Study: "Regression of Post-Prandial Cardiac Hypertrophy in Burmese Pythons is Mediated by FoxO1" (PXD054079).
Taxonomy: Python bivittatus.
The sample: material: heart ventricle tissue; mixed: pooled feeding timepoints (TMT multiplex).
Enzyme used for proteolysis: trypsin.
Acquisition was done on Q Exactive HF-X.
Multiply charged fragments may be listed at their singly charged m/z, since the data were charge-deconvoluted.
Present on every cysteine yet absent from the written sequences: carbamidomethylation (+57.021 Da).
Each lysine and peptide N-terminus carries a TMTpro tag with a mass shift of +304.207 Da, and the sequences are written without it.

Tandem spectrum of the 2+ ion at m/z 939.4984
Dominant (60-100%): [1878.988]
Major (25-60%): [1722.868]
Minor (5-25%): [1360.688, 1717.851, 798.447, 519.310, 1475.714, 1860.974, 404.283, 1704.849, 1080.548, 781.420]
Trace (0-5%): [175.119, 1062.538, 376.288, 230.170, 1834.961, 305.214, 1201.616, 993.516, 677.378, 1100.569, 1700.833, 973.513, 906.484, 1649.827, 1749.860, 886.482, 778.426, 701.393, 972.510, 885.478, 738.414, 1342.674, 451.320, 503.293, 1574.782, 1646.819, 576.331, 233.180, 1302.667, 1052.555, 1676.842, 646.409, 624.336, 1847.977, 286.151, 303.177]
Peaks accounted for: y1 +R 175.119 | y2 +Q 303.177 | y4 +SL 503.293 | y6 +PT 701.393 | y7 +P 798.447 | y8 +S 885.478 | y9 +S 972.510 | y10 +Q 1100.569 | y11 +T 1201.616 | y12 +T 1302.667 | b1 +V 404.283 | b2 +N[Deamidated] 519.310 | b3 +G 576.331 | b4 +T 677.378 | b5 +T 778.426 | b6 +Q 906.484 | b7 +S 993.516 | b8 +S 1080.548 | y2-NH3 286.151 | y7-NH3 781.420 | b8-H2O 1062.538 | a1 376.288 | a8 1052.555 | int(PPTSLQ) 624.336 | tag ion 305.214
Best hit: VN[Deamidated]GTTQSSPPTSLQR
Conf.: 0.99
Not ruled out: none in contention
Backbone bonds with an ion: 12 of 14
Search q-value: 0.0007